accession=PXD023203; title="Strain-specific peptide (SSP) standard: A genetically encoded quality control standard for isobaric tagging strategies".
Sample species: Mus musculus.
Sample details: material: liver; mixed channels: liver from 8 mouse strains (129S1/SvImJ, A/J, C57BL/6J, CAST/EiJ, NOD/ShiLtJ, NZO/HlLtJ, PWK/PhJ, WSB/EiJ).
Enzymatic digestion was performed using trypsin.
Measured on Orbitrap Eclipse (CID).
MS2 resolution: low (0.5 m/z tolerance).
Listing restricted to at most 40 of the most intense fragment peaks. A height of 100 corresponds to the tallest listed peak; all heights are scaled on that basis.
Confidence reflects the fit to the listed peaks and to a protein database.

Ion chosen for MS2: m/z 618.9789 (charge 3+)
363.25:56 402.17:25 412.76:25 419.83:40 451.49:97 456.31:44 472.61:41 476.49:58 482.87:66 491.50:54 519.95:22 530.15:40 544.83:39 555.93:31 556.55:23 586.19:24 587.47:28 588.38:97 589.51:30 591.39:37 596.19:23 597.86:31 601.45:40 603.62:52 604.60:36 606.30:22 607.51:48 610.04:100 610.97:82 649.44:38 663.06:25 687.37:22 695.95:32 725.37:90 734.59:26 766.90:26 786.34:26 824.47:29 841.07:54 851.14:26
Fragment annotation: 402.17: y3, 412.76: b5^2, 472.61: y8^2, 491.50: b7^2, 530.15: y4, 556.55: b8^2 or y10-H2O^2, 663.06: b10^2, 725.37: b4, 824.47: b5, 841.07: b13^2
Best match: (tmtpro)-SMSDVSAEDVQNLR (probable)
Modified residues: a TMTpro tag on the N-terminus | Monoisotopic mass: 1853.9114 Da | Precursor error: +1.9 ppm | Intensity explained: 24% | Backbone bonds with an ion: 7 of 13 | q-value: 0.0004 | Protein match: LIM domain only 7 (Lmo7, A0AAQ4VMW3) | Residues: 652-665 | Taxon: Mus musculus